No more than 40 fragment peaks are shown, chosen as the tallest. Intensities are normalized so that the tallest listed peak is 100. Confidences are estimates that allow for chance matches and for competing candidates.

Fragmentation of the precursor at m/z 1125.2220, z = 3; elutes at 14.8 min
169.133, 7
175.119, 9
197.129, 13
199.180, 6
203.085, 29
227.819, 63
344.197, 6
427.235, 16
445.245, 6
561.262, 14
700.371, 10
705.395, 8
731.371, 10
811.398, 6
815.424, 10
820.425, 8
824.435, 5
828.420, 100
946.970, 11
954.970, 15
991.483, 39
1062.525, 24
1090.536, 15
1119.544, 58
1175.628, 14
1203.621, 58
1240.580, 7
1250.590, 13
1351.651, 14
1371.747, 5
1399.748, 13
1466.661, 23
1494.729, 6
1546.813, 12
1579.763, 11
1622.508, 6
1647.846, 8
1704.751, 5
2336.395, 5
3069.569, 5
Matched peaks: 175.12 -> y1 +R; 561.26 -> y5; 731.37 -> y7 +GI; 828.42 -> y8 +P; 991.48 -> y9 +Y; 1062.53 -> y10 +A; 1119.54 -> y11 +G; 1250.59 -> y12 +M; 1351.65 -> y13 +T; 1466.66 -> y14 +D; 1579.76 -> y15 +I; 1090.54 -> b9; 1203.62 -> b10 +L; 1399.75 -> b12 +PV; 700.37 -> b12++; 1546.81 -> b13 +F; 1647.85 -> b14 +T; 824.44 -> b14++; 815.42 -> b14-H2O++; 199.18 -> a2; 1175.63 -> a10; 1371.75 -> a12; 169.13 -> int PV-CO; 197.13 -> int PV; 203.09 -> int MA; 344.20 -> int PVF; 445.25 -> int PVFT; 705.40 -> int PVFTFI
Match: LLDMAERFNLPVFTFIDTMGAYPGIGAEER [confident, 99%]
Mods: none
Formula: C153H233N37O45S2
Calculated monoisotopic mass: 3372.6523 Da
Error: -2.4 ppm
Cleavages seen: 16 of 29
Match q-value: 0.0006

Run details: The peptides result from digestion with trypsin. Mass spectrometer used: Orbitrap Exploris 240.